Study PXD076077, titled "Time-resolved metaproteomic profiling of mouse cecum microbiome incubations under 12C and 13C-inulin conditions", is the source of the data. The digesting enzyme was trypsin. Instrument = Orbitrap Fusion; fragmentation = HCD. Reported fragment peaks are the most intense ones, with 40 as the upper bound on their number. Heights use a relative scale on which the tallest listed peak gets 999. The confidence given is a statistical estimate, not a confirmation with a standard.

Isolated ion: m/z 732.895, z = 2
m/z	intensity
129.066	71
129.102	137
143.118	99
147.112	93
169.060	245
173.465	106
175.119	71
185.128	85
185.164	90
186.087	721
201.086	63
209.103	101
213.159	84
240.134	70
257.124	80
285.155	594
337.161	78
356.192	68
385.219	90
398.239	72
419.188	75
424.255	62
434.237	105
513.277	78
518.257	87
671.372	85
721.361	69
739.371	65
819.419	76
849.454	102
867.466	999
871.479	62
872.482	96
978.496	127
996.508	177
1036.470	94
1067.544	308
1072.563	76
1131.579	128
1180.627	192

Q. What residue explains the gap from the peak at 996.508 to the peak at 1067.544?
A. Between the peaks lies a gap of 71.036, matching alanine (A), for which the residue mass is 71.037.

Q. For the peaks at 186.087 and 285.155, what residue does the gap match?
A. Subtraction gives 99.068, which matches the residue mass of valine (V) (99.068).

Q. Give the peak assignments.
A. y1-18 at 129.102, y1 at 147.112, b2-17 at 169.060, int LA at 185.128, int VL-28 at 185.164, b2 at 186.087, int AE at 201.086, int VL at 213.159, b3 at 285.155, y3 at 385.219, b4 at 398.239, y8^2 at 434.237, y4 at 513.277, y8-18 at 849.454, y8 at 867.466, y9-18 at 978.496, y9 at 996.508, y10 at 1067.544, y11 at 1180.627

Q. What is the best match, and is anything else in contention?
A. GQVLAEPGSIQTHK
Probability: 0.99
Also possible: -

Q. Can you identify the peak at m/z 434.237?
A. m/z 434.237 corresponds to y8^2, i.e. the last 8 residues (PGSIQTHK), charge 2+.

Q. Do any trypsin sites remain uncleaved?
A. Missed sites: 0.

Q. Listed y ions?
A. y1, y3, y4, y8, y9, y10 and y11.